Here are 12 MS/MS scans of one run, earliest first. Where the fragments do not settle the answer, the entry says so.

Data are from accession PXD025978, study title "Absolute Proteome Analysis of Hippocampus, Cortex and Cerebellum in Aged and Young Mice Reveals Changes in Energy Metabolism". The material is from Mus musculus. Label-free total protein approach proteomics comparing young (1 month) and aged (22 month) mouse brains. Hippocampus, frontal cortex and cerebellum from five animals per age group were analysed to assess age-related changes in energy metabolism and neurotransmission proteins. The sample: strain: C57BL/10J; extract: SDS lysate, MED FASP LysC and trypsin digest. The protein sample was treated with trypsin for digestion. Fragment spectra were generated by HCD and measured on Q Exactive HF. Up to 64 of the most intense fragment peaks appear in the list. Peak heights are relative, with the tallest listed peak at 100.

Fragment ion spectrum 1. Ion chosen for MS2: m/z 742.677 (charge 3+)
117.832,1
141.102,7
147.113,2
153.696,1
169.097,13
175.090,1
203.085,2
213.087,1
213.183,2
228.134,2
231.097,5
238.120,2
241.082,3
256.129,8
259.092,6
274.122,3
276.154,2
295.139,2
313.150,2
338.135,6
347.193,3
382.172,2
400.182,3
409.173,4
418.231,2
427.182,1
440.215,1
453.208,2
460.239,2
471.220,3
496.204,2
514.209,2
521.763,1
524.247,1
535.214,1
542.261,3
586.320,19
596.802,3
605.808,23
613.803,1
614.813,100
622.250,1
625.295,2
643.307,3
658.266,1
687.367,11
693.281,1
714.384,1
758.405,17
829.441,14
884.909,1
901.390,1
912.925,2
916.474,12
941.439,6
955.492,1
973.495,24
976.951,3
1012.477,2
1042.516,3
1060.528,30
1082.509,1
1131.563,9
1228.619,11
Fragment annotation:
- y1, 147.113
- a2, 175.090
- b2, 203.085
- b3, 274.122
- y7, 714.384
- y20^2, 912.925
- y21^2, 941.439
- y22^2, 976.951
- y23^2, 1012.477
Proposed peptide: MAAAGGGGGGGRYYGGGN(deam)EGGRAPK 30%; alternatively MAAAGGGGGGGR(cit)YYGGGNEGGRAPK 5%

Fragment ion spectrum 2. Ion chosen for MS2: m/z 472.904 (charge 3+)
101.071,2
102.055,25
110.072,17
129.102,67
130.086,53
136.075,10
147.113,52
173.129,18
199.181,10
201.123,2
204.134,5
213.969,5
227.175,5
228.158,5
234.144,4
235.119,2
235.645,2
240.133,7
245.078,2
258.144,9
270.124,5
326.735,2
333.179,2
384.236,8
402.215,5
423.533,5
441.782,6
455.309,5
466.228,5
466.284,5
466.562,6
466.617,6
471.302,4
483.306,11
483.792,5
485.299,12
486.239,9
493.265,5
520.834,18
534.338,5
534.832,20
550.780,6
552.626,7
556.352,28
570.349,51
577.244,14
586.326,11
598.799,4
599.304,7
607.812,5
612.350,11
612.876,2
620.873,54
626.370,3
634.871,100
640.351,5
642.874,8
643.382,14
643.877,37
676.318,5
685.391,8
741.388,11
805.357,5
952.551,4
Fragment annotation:
- imm E, 102.055
- y1-H2O, 129.102
- y1-NH3, 130.086
- y1, 147.113
- y2, 204.134
- y3, 333.179
- b4, 384.236
- a5, 455.309
- b5-NH3, 466.284
- b5, 483.306
- y5, 577.244
- b6, 612.350
- y6, 676.318
- b7, 741.388
- y7, 805.357
Proposed peptide: GRVAVEEVDEEGK 99%
Explained intensity: 33%
Cleavages seen: 8 of 12
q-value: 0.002

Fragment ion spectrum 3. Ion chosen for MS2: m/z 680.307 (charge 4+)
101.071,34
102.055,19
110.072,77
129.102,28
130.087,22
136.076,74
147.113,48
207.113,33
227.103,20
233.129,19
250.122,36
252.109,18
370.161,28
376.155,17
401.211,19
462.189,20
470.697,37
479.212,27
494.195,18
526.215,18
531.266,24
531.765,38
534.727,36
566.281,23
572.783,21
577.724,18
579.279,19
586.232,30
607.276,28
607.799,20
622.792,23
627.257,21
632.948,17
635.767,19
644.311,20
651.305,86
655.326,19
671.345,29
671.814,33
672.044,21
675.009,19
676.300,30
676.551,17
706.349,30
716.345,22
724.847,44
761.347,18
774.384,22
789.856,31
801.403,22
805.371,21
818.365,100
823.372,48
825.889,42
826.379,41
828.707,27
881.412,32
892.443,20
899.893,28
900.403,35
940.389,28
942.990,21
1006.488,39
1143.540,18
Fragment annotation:
- imm Q, 101.071
- imm E, 102.055
- imm H, 110.072
- y1-H2O, 129.102
- y1-NH3, 130.087
- imm Y, 136.076
- y1, 147.113
- y2, 250.122
- b2, 252.109
- b6^2, 370.161
- b8-NH3^2, 462.189
- b8^2, 470.697
- y4, 494.195
- b9-NH3^2, 526.215
- b9^2, 534.727
- b10-NH3^2, 577.724
- b10^2, 586.232
- y5, 607.276
- y11^2, 607.799
- b11-NH3^2, 627.257
- b11^2, 635.767
- y6, 706.349
- y13-NH3^2, 716.345
- y13^2, 724.847
- y14^2, 774.384
- y15^2, 825.889
- y16-NH3^2, 881.412
- y8, 892.443
- b8, 940.389
- y9, 1006.488
- y10, 1143.540
Proposed peptide: NHRESN(deam)SNQCVYAAHNSVVIDECK 70%; alternatively NHRESNSN(deam)QCVYAAHNSVVIDECK 20%; alternatively N(deam)HRESNSNQCVYAAHNSVVIDECK 5%

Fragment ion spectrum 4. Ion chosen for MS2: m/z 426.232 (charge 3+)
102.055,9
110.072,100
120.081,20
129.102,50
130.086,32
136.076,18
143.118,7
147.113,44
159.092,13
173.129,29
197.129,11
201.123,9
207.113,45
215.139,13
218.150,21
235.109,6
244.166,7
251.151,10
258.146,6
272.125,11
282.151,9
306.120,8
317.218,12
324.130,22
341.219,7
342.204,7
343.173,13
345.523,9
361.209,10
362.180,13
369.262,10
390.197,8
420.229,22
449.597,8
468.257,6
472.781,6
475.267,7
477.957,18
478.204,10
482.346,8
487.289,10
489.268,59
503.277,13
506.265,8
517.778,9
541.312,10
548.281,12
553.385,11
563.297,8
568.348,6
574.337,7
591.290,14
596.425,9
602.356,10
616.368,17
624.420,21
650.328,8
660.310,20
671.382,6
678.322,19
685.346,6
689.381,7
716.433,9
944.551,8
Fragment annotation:
- a1, 102.055
- imm H, 110.072
- y1-H2O, 129.102
- y1-NH3, 130.086
- y1, 147.113
- imm W, 159.092
- a2, 215.139
- y5^2, 343.173
- y8^3, 345.523
- b3-H2O, 362.180
- parent-H2O^3, 420.229
- b4-H2O, 475.267
- b8-H2O^2, 506.265
- y8^2, 517.778
- y4, 548.281
- b5-H2O, 574.337
- y5, 685.346
Proposed peptide: ELHLVHWNTK 85%
Explained intensity: 37%
Cleavages seen: 4 of 9
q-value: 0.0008

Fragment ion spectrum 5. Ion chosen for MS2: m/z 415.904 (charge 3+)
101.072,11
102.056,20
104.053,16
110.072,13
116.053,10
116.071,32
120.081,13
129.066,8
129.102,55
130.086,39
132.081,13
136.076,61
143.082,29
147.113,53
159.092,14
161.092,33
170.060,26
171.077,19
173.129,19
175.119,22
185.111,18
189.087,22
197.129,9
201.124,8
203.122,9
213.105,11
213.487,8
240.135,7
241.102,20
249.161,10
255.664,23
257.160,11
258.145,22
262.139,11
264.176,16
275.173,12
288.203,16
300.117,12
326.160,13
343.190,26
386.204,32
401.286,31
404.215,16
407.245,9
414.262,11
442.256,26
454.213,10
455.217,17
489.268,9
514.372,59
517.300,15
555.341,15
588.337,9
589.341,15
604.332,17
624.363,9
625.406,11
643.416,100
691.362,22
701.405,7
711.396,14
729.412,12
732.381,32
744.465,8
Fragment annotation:
- imm Q, 101.072
- imm E, 102.056
- y1-H2O, 129.102
- y1-NH3, 130.086
- y1, 147.113
- imm W, 159.092
- y2-H2O, 257.160
- y2-NH3, 258.145
- y2, 275.173
- b2-NH3, 326.160
- b2, 343.190
- y3-H2O, 386.204
- y3, 404.215
- a3, 414.262
- b3, 442.256
- y4, 517.300
- b4, 555.341
- y5, 604.332
- b5-H2O, 624.363
- y6, 691.362
- b6-H2O, 711.396
- b6, 729.412
Proposed peptide: WRVISSIEQK 90%; alternatively WRVLSSIEQK 5%
Explained intensity: 36%
Cleavages seen: 8 of 9
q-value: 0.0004

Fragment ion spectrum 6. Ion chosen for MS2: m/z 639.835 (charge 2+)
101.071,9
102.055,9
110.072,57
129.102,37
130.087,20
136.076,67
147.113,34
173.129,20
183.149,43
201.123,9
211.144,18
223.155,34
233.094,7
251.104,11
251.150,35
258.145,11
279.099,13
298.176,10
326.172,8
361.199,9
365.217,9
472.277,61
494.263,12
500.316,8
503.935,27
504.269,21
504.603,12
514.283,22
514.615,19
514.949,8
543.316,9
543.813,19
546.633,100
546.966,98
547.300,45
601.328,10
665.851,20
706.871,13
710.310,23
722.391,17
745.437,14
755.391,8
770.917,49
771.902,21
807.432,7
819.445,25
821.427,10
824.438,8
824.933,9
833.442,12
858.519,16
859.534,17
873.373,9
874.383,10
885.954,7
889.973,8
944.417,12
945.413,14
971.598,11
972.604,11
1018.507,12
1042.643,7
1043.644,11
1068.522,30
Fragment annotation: -
Proposed peptide: no confident match

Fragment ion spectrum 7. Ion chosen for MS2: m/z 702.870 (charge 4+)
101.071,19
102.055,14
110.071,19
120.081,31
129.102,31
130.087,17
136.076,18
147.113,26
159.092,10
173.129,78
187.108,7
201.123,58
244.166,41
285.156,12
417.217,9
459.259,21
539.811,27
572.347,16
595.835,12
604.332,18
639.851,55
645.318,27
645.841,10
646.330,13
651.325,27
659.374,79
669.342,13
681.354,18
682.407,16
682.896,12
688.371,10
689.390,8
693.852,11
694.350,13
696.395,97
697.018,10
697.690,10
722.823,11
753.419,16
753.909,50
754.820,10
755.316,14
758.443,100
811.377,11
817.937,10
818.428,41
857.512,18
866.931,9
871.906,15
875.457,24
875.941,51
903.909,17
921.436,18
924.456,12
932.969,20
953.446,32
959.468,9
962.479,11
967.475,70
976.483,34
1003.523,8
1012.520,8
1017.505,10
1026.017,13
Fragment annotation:
- imm Q, 101.071
- imm E, 102.055
- y1-H2O, 129.102
- y1-NH3, 130.087
- y1, 147.113
- SL-CO internal, 173.129
- SV internal, 187.108
- SL internal, 201.123
- y2, 244.166
- y4, 459.259
- b9^2, 539.811
- y5, 572.347
- b10^2, 604.332
- b11^2, 639.851
- b17^3, 651.325
- y6, 659.374
- b12^2, 696.395
- b13^2, 753.909
- y7, 758.443
- b14^2, 818.428
- y8, 857.512
- b15-H2O^2, 866.931
- b15^2, 875.941
- b16-NH3^2, 924.456
- b16^2, 932.969
- b17-H2O^2, 967.475
- b17^2, 976.483
- b18-NH3^2, 1017.505
- b18^2, 1026.017
Proposed peptide: NRPNRLIVDEAIN(deam)EDNSVVSLSQPK 90%; alternatively NRPNRLIVDEAINEDN(deam)SVVSLSQPK 5%
Explained intensity: 68%
Cleavages seen: 15 of 24

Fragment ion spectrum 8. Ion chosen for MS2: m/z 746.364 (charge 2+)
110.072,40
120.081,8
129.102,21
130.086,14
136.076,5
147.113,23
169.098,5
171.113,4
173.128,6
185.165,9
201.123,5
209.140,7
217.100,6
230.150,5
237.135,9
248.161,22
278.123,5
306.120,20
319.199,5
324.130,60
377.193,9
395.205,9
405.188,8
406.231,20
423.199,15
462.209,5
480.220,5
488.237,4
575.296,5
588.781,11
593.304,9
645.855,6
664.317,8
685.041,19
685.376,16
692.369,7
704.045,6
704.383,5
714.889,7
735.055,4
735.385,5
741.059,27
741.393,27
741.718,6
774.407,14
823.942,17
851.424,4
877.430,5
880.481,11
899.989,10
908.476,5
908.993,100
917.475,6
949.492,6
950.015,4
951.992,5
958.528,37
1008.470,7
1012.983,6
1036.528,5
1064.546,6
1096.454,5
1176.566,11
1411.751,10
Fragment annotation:
- y1-H2O, 129.102
- y1-NH3, 130.086
- y1, 147.113
- b2, 217.100
- y2-H2O, 230.150
- y2, 248.161
- y11^2, 588.781
- y6, 664.317
- y8, 877.430
- y9, 1008.470
- y11, 1176.566
Proposed peptide: LCVPAMNVN(deam)DSVTK 85%; alternatively LCVPAMN(deam)VNDSVTK 5%
Explained intensity: 17%
Cleavages seen: 7 of 13
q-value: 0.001

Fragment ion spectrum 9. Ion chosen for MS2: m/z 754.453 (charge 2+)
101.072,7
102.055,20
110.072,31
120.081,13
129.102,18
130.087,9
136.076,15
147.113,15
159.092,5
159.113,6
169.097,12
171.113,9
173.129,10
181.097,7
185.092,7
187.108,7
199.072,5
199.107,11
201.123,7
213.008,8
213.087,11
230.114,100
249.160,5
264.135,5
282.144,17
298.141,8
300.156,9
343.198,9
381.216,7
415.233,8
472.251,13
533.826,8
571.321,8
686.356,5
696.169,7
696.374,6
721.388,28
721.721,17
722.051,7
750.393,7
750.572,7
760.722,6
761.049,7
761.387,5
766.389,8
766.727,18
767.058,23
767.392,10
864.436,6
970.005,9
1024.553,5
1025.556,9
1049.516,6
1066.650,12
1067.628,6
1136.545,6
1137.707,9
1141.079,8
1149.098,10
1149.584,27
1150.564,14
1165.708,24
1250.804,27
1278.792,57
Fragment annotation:
- imm Q, 101.072
- y2-NH3, 213.087
- y2, 230.114
- y3, 343.198
- b11^2, 533.826
- b11, 1066.650
- a12, 1137.707
- b12, 1165.708
- a13, 1250.804
- b13, 1278.792
Proposed peptide: LLGRVTIAQGGVLPN 55%

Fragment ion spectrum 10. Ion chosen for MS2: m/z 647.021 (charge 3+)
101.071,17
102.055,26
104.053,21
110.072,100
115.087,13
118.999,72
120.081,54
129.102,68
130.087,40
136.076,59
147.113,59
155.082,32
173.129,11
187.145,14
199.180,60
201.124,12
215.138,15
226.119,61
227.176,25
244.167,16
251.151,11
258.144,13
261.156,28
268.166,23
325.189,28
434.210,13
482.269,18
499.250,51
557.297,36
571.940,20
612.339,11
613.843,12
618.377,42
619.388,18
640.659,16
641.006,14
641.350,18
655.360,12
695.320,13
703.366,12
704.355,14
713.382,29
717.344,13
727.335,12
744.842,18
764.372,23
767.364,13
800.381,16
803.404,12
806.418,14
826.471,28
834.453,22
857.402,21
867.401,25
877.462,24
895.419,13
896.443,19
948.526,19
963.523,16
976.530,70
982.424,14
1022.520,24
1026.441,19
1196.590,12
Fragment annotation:
- imm E, 102.055
- imm H, 110.072
- imm F, 120.081
- y1-H2O, 129.102
- y1-NH3, 130.087
- imm Y, 136.076
- y1, 147.113
- LT-CO internal, 187.145
- LT internal, 215.138
- HL internal, 251.151
- y9^2, 482.269
- y5, 499.250
- b9^2, 557.297
- y6, 612.339
- b10^2, 613.843
- parent-H2O^3, 641.006
- parent-NH3^3, 641.350
- b11-H2O^2, 655.360
- y7, 713.382
- b6, 764.372
- y8, 826.471
- b7, 877.462
- y9, 963.523
- b8, 976.530
Proposed peptide: FPRYAEIVHLTLPD(-h2o)GTK 55%; alternatively FPRYAEIVHLTLPDGT(-h2o)K 30%

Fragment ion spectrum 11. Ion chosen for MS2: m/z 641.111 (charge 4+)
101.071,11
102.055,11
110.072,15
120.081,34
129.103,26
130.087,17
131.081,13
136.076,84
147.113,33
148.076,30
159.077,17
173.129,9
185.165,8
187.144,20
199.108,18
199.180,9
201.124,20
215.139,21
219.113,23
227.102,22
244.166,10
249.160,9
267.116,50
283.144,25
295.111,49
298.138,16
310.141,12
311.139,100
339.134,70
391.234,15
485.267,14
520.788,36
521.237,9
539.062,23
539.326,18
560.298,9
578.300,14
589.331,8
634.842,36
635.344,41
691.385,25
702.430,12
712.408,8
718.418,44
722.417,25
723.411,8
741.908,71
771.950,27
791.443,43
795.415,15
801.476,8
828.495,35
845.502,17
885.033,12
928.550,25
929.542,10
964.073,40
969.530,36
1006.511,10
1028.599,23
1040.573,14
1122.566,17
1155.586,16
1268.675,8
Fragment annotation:
- imm E, 102.055
- y1-H2O, 129.103
- y1-NH3, 130.087
- imm Y, 136.076
- y1, 147.113
- a2, 267.116
- b2, 295.111
- PEA internal, 298.138
- y20^4, 539.062
- y20^3, 718.418
- y13^2, 722.417
- y14^2, 771.950
- y15^2, 828.495
- y16^2, 885.033
- y17^2, 928.550
- y18^2, 964.073
- y19^2, 1028.599
Proposed peptide: YMLPEASILVTTRPSTISRIPSK via the M+1 peak 90%
Explained intensity: 35%
Cleavages seen: 10 of 22
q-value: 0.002

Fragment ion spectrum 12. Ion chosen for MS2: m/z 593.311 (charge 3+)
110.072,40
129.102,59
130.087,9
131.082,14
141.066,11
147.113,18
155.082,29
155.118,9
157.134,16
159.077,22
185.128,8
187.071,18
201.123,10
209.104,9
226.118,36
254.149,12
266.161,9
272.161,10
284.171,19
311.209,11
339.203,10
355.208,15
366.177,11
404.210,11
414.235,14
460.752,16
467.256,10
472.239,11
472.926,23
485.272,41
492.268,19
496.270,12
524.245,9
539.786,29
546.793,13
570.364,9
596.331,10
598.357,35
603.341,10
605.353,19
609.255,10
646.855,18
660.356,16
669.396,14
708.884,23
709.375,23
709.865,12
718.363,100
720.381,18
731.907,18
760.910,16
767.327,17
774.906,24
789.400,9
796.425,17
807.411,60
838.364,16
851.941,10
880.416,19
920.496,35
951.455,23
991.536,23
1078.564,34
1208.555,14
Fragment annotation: -
Proposed peptide: no peptide assigned